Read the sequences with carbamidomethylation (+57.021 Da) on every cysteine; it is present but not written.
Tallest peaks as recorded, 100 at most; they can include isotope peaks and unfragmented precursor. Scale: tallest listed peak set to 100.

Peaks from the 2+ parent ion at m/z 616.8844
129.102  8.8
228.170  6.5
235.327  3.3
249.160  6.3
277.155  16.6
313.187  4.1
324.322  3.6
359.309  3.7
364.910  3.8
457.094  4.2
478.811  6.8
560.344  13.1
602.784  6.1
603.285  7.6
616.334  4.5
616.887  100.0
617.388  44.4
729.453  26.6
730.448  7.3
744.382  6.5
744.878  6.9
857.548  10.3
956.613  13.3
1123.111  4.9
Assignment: IYVKPITLTGK
Match confidence: 90%
Modifications: none; Elemental formula: C59H101N13O15; Species: Ferrimicrobium acidiphilum; Stretches of unproven order: P5-K11
Peak assignments: {"129.102": "y1-H2O", "228.170": "int(VK)", "249.160": "a2", "277.155": "b2", "478.811": "y9++", "560.344": "y10++", "616.887": "parent++", "617.388": "parent++ isotope", "729.453": "y7", "857.548": "y8", "956.613": "y9"}

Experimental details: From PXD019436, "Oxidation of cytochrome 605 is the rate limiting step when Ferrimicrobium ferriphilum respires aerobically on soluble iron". The sample material stems from Ferrimicrobium acidiphilum DSM 19497. Sample conditions: strain: DSM 19497; material: cells. Digestion protease: trypsin. MS2 spectra: HCD, acquired on Orbitrap Fusion.